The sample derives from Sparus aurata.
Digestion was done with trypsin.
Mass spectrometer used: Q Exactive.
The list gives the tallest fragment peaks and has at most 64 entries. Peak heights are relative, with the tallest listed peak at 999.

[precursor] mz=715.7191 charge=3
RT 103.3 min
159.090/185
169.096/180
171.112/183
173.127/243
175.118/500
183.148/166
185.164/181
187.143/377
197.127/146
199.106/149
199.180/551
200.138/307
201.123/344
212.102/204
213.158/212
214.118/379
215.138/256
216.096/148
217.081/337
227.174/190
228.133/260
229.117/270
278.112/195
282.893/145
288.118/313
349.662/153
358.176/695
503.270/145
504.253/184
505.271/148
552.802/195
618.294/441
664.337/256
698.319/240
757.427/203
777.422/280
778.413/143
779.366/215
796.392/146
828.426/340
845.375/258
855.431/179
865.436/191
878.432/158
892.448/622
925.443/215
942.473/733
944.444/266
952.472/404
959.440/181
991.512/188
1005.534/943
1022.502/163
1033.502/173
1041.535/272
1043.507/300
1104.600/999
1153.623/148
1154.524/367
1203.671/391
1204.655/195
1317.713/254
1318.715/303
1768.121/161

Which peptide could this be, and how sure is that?
LINEGHIDLVVNLPNNNTR
Estimated probability: 99%
Alternative assignments: nothing close

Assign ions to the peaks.
  175.118 y1
  504.253 y4
  618.294 y5
  358.176 y6^2+
  828.426 y7
  942.473 y8
  1041.535 y9
  227.174 b2
  664.337 b6
  777.422 b7
  892.448 b8
  1005.534 b9
  503.270 b9^2+
  1104.600 b10
  552.802 b10^2+
  1203.671 b11
  1317.713 b12
  698.319 y6-17
  349.662 y6-17^2+
  925.443 y8-17
  199.180 a2
  185.164 int LV-28
  200.138 int IN-28
  201.123 int ID-28
  212.102 int PN
  213.158 int LV
  214.118 int VN
  216.096 int NT
  228.133 int IN
  229.117 int ID
  1318.715 b12 iso1

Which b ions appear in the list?
b2, b6, b7, b8, b9, b10, b11 and b12.

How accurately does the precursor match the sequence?
The theoretical m/z is 715.7185, which gives an error of +0.8 ppm.